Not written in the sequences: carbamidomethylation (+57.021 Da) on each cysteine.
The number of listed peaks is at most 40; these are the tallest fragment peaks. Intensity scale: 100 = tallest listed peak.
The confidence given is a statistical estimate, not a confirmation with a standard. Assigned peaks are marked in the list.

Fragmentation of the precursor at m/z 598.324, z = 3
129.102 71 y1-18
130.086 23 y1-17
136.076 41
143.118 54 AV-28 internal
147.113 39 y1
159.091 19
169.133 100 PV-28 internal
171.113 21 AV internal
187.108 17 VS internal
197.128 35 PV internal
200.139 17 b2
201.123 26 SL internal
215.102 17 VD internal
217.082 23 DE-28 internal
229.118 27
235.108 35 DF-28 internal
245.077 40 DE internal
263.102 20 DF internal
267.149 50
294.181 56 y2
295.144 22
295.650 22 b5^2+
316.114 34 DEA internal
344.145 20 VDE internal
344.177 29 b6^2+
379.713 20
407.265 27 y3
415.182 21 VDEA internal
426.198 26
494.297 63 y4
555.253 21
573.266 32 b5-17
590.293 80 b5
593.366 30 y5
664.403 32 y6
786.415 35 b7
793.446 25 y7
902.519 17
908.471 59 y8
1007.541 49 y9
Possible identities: {"AKDFQPVVDEAVSLFK": "high, 99%"}
Modifications: none; Molecular formula: C83H129N19O25; Cleavages seen: 12 of 15; Residues whose order the peaks leave open: A1-K2, D3-Q5

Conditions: The proteins were cleaved with trypsin. Instrument used: Q Exactive. Fragmentation used: HCD.